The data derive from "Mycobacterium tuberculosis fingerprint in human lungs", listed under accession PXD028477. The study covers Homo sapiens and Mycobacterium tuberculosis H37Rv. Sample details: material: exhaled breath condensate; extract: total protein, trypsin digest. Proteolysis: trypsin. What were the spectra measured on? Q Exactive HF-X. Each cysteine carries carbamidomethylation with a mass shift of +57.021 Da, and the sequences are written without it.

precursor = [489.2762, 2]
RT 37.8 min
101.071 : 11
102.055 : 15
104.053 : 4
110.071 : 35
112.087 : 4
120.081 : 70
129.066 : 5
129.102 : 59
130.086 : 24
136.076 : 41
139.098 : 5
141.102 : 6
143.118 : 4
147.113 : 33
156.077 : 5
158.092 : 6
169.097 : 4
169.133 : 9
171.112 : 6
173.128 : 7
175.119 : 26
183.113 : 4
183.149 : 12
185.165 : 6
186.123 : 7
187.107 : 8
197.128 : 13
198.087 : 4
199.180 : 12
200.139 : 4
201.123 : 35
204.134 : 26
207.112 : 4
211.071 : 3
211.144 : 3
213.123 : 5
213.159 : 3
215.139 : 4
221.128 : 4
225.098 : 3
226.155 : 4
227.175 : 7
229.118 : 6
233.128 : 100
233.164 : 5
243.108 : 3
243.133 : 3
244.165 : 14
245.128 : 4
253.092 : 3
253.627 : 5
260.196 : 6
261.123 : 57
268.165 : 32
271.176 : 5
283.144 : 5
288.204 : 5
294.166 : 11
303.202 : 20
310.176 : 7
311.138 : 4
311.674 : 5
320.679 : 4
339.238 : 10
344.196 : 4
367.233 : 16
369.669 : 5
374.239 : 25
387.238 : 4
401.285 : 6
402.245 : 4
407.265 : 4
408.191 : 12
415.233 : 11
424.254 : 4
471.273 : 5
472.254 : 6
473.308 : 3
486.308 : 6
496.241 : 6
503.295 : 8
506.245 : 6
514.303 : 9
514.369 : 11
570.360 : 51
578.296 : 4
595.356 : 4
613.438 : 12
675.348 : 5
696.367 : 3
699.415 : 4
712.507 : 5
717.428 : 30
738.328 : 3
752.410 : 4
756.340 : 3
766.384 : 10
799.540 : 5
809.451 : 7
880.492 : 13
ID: PYFPVAVGK
Certainty: secure
PTMs: none
Molecular formula: C49H72N10O11
Matched intensity: 59%
Bonds covered: 8 of 8
Identified fragments: imm F 120.08, y1-H2O 129.10, y1-NH3 130.09, imm Y 136.08, internal-VA-CO 143.12, y1 147.11, internal-PV-CO 169.13, internal-VA 171.11, y2-H2O 186.12, y2-NH3 187.11, internal-PV 197.13, y2 204.13, a2 233.13, internal-FP 245.13, b2 261.12, internal-PVA 268.17, internal-YF-CO 283.14, y3 303.20, internal-YF 311.14, internal-FPV 344.20, internal-PVAV 367.23, y4 374.24, b3 408.19, internal-FPVA 415.23, internal-PVAVG 424.25, y5 473.31, y6 570.36, b6 675.35, y7 717.43, y8 880.49